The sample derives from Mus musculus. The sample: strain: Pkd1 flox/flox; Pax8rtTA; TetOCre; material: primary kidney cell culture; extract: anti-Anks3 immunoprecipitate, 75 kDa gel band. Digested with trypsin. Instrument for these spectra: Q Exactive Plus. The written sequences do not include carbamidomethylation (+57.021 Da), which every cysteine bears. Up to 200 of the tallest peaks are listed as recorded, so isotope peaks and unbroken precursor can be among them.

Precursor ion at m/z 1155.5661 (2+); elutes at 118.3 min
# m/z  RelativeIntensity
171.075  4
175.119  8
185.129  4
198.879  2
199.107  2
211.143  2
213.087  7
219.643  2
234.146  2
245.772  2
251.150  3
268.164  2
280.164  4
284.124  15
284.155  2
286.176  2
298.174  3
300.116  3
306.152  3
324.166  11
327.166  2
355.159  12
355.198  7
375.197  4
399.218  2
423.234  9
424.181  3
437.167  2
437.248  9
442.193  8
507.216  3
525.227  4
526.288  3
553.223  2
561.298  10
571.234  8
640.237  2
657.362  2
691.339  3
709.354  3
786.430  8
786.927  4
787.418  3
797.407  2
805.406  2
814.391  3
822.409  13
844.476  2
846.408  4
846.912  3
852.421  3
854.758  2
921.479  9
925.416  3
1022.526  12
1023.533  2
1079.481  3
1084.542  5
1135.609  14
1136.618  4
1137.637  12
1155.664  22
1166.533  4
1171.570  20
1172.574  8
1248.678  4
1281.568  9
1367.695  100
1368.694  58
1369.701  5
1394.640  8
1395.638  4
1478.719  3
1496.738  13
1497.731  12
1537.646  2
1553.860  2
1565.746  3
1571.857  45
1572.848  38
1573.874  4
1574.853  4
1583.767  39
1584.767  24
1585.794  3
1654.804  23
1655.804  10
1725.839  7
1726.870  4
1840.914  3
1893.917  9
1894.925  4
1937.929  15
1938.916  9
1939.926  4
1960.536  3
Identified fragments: 175.12 -> y1; 185.13 -> b2; 213.09 -> internal PD; 268.16 -> b3-H2O; 284.12 -> internal PDA; 286.18 -> b3; 300.12 -> internal SPD; 355.16 -> internal PDAA; 355.20 -> b4-H2O; 375.20 -> y3; 442.19 -> internal PDAAS; 561.30 -> y5; 571.23 -> internal PDAASE; 691.34 -> y6-NH3; 709.35 -> b8-H2O; 814.39 -> b9; 822.41 -> y7; 921.48 -> y8; 925.42 -> b10-H2O; 1084.54 -> y9; 1171.57 -> y10; 1172.57 -> y10 iso1; 1367.70 -> y12; 1368.69 -> y12 iso1; 1369.70 -> y12 iso2; 1478.72 -> y13-H2O; 1496.74 -> y13; 1497.73 -> y13 iso1; 1565.75 -> y14-H2O; 1583.77 -> y14; 1584.77 -> y14 iso1; 1654.80 -> y15; 1655.80 -> y15 iso1; 1725.84 -> y16; 1937.93 -> y18
Top candidate: ALTSPDAASEPVSYVNFSVAER [99%]
Modifications: none; Calculated mass: 2309.1176 Da; Matched intensity: 57%; Protein match: BBSome complex member BBS2 (Bbs2, Q9CWF6); Observed mass: 2309.118 Da; Termini: one end was not made by the enzyme; Order not fixed by the main ion series: A1-L2, P5-D6, P11-V12, N16-F17, S18-V19, A20-E21